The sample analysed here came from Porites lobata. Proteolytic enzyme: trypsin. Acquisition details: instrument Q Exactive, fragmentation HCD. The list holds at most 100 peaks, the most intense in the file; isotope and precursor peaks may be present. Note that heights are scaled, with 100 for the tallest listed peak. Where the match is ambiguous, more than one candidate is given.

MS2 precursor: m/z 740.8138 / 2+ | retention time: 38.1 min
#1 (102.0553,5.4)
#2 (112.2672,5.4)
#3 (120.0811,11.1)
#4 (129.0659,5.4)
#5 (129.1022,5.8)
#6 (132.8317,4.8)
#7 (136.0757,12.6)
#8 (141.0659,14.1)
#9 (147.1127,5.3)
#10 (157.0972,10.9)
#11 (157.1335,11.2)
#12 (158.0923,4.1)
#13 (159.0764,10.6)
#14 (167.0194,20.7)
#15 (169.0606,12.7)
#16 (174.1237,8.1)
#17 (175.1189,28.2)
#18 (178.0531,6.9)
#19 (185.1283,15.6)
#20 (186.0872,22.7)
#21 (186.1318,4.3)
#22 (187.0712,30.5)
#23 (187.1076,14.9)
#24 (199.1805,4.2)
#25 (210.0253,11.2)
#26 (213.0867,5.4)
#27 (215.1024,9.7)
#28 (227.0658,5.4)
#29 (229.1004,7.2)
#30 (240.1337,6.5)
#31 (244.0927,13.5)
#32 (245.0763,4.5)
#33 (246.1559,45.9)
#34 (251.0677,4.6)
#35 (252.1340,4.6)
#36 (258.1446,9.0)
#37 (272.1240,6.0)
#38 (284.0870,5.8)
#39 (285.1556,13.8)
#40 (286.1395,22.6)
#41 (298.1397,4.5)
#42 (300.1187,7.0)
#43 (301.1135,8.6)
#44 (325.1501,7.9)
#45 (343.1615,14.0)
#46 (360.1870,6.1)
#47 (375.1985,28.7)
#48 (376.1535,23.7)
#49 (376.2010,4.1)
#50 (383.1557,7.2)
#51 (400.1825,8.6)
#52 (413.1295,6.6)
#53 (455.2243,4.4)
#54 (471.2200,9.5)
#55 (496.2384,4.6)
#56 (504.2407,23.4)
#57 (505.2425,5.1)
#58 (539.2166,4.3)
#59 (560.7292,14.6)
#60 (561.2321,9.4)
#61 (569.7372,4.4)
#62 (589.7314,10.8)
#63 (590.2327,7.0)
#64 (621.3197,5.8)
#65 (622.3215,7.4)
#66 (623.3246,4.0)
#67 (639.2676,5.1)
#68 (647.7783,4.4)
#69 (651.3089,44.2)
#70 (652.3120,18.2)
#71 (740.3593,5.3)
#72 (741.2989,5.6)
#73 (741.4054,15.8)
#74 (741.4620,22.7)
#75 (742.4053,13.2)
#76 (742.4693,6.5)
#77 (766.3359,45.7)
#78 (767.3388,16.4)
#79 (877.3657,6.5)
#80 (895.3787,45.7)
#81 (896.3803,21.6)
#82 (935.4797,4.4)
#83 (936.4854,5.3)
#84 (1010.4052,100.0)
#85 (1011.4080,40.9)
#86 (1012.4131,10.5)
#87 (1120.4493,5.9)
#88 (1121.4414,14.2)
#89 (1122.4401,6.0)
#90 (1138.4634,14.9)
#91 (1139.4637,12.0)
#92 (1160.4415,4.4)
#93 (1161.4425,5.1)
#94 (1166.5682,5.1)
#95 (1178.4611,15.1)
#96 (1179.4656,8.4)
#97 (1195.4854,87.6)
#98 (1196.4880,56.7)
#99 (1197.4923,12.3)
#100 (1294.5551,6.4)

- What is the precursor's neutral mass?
  1479.613 Da, where the mass equals 2 times (m/z − 1.00728).

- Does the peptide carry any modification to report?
  Modifications to report: none.

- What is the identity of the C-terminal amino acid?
  R, arginine.

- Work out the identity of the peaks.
  y1 (175.1189) | y2 (246.1559) | y3 (375.1985) | y4 (504.2407) | y5 (651.3089) | y6 (766.3359) | y7 (895.3787) | y8 (1010.4052) | y9 (1138.4634) | y9^2 (569.7372) | y10 (1195.4854) | y11 (1294.5551) | y11^2 (647.7783) | b2 (187.0712) | b3 (286.1395) | b4 (343.1615) | b5 (471.2200) | y1-NH3 (158.0923) | y7-H2O (877.3657) | y9-H2O (1120.4493) | y9-NH3 (1121.4414) | y9-H2O^2 (560.7292) | y10-NH3 (1178.4611) | y10-NH3^2 (589.7314) | y11-NH3^2 (639.2676) | b2-H2O (169.0606) | b4-H2O (325.1501) | a2 (159.0764) | a3 (258.1446) | int VG-CO (129.1022) | int VG (157.0972) | int GQ (186.0872) | int DV-CO (187.1076) | int DV (215.1024) | int DE-H2O (227.0658) | int QD (244.0927) | int DE (245.0763) | int DVG (272.1240) | int VGQ (285.1556) | int GQD (301.1135) | int DVGQ (400.1825) | E immonium (102.0553) | F immonium (120.0811) | y3 isotope (376.2010) | y4 isotope (505.2425) | y9-H2O^2 isotope (561.2321) | y10-NH3^2 isotope (590.2327) | y5 isotope (652.3120) | y6 isotope (767.3388) | y7 isotope (896.3803) | y8 isotope (1011.4080) | y8 2nd isotope (1012.4131) | y9-NH3 isotope (1122.4401) | y9 isotope (1139.4637) | y10-NH3 isotope (1179.4656) | y10 isotope (1196.4880) | y10 2nd isotope (1197.4923)

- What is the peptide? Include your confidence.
  ADVGQDEDFEEAR
Probability: 99%